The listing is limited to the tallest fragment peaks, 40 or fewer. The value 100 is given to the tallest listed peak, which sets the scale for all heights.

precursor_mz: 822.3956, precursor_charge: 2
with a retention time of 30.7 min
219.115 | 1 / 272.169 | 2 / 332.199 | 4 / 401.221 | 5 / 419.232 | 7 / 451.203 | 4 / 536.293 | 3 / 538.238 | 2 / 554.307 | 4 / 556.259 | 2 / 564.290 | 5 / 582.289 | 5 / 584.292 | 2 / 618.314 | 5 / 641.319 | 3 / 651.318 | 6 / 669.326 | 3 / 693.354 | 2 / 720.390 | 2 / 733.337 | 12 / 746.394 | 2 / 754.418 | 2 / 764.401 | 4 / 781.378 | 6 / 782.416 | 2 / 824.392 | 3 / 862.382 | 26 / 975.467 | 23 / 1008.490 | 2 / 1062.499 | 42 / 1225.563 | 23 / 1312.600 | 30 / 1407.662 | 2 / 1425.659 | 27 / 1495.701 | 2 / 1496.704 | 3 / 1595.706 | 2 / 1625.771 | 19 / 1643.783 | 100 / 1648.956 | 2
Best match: FALSYSLEDGDEAVK (0.99)
PTMs: none | Elemental formula: C73H110N16O27 | Calculated mass: 1642.7726 Da | Error: +2.4 ppm | Intensity explained: 85% | Protein: SnoaL-like domain-containing protein (AM587_10014834, W2NVB4) | Location: 14-28 | Precursor neutral mass: 1642.777 Da
Marked peaks:
1643.78: precursor
1062.50: y10
1312.60: y12
1425.66: y13
862.38: y8
1225.56: y11
975.47: y9
733.34: y7
419.23: b4
651.32: b6-H2O
564.29: b5-H2O
582.29: b5
401.22: b4-H2O
618.31: y6
764.40: b7-H2O
332.20: b3
669.33: b6
1496.70: y14
754.42: a7
782.42: b7
1407.66: y13-H2O
219.12: b2

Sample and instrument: Taxonomy: Phytophthora nicotianae. Proteins were cut into peptides with trypsin. Acquisition instrument: timsTOF Pro.